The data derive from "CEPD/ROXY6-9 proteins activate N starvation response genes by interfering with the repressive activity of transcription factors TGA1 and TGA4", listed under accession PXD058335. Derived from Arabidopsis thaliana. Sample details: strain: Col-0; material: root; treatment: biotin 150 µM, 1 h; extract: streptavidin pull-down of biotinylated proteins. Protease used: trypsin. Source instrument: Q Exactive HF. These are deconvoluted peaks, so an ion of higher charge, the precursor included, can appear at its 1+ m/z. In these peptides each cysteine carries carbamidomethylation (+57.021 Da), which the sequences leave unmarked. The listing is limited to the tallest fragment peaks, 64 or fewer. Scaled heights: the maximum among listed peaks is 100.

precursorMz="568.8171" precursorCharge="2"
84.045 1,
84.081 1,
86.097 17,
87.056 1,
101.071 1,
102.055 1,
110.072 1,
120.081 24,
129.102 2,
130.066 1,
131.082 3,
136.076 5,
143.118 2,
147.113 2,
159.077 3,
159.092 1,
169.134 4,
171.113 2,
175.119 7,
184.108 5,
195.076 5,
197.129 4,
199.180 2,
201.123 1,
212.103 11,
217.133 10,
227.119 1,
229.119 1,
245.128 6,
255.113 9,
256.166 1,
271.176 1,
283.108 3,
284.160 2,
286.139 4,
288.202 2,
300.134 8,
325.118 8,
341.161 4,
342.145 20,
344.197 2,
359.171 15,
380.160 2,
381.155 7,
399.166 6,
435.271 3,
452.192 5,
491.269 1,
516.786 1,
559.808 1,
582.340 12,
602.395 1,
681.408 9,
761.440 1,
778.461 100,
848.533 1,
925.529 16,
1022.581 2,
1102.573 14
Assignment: NPFPVFFLR
How sure: 0.99
Next best: none
Modifications: none
Formula: C58H81N13O11
Protein match: AMP deaminase (AMPD, O80452)
Residues: 719-727
Taxon: Arabidopsis thaliana
Precursor neutral mass: 1135.620 Da
Residues the ladder does not order: none
Fragment annotation: imm(L/I) 86.097, a(1) 87.056, imm(F) 120.081, int PV-CO 169.134, y(1) 175.119, a(2) 184.108, b(2)-NH3 195.076, int PV 197.129, b(2) 212.103, int PF-CO 217.133, int PF 245.128, y(2)-NH3 271.176, y(2) 288.202, b(3)-H2O 341.161, b(3)-NH3 342.145, int FPV 344.197, b(3) 359.171, y(3) 435.271, int FPVF 491.269, p-H2O++ 559.808, y(4) 582.340, y(5) 681.408, y(6)-NH3 761.440, y(6) 778.461, y(7) 925.529, y(8) 1022.581